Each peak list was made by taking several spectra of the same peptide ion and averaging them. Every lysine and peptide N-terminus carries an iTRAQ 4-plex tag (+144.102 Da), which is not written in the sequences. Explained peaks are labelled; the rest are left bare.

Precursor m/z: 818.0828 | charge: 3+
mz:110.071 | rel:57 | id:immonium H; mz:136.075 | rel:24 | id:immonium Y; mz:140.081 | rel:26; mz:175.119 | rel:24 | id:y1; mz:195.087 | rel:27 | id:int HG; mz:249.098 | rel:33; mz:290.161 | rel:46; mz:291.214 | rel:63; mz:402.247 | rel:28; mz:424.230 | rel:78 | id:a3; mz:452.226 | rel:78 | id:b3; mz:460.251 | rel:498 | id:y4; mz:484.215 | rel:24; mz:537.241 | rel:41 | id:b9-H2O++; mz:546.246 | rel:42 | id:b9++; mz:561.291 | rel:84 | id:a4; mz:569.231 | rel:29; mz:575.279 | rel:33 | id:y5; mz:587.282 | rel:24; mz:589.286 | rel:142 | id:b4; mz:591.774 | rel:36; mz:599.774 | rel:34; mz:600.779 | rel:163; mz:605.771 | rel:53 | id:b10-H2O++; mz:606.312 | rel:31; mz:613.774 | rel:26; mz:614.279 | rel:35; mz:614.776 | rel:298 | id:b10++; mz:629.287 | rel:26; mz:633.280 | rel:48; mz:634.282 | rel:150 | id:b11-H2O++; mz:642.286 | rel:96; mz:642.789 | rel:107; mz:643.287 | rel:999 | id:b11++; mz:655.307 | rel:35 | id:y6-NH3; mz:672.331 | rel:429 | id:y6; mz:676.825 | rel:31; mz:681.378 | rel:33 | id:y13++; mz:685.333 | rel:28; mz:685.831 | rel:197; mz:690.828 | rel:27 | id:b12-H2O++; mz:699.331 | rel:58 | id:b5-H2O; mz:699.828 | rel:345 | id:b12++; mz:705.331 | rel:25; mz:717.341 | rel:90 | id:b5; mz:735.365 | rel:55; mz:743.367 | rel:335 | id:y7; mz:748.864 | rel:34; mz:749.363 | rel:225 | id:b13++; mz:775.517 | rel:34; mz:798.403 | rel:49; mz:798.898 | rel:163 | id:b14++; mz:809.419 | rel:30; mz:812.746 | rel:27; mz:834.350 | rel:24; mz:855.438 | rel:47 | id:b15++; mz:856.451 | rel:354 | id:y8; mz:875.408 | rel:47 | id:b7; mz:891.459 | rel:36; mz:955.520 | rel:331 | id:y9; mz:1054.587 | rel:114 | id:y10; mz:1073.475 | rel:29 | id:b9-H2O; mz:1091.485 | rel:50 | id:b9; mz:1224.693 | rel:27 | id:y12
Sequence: SGYHQSASEHGLVVIAPDTSPR
ID confidence: 0.99
PTMs: only the fixed ones; Molecular formula: C103[13C]3H166N31[15N]O35; Calculated mass: 2451.2264 Da; Residues the ladder does not order: S1-Y3, S6-A7, S8-E9, T19-P21

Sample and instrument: The sample originates from Plasmodium falciparum. Fragmented by HCD.